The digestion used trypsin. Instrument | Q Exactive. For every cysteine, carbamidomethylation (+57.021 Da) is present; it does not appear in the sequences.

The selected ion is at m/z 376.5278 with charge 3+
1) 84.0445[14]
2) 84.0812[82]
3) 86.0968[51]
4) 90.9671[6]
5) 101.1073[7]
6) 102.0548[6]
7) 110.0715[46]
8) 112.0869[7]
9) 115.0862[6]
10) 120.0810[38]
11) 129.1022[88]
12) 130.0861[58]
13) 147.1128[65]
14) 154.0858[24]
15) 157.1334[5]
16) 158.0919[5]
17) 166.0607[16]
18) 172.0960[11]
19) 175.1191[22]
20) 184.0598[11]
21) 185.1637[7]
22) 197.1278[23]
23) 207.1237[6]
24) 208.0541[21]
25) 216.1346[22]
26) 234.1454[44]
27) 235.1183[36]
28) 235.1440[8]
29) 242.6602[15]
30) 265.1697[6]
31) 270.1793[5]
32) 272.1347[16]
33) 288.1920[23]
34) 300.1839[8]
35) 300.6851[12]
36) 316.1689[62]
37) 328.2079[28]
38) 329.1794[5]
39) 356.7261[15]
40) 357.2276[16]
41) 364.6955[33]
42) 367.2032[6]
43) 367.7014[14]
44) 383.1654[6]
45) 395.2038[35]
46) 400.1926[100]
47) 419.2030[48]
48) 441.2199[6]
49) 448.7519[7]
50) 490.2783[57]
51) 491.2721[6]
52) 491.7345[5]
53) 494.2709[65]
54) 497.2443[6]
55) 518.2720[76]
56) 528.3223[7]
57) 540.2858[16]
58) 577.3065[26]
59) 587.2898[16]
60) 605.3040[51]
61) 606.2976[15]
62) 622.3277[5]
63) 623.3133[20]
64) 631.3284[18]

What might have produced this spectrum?
RQDPHVYGR (prob. 99%)

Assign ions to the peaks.
175.1191 y1+; 395.2038 y3+; 494.2709 y4+; 631.3284 y5+; 316.1689 y5++; 364.6955 y6++; 400.1926 b3+; 497.2443 b4+; 158.0919 y1-NH3+; 383.1654 b3-NH3+; 84.0445 immonium Q-NH3; 110.0715 immonium H; 112.0869 immonium R-NH3

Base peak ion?
The signal at m/z 400.1926 corresponds to b3+, namely the first 3 residues (RQD), charge 1+.

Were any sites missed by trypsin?
Cleavage was missed after R1, for a total of 1.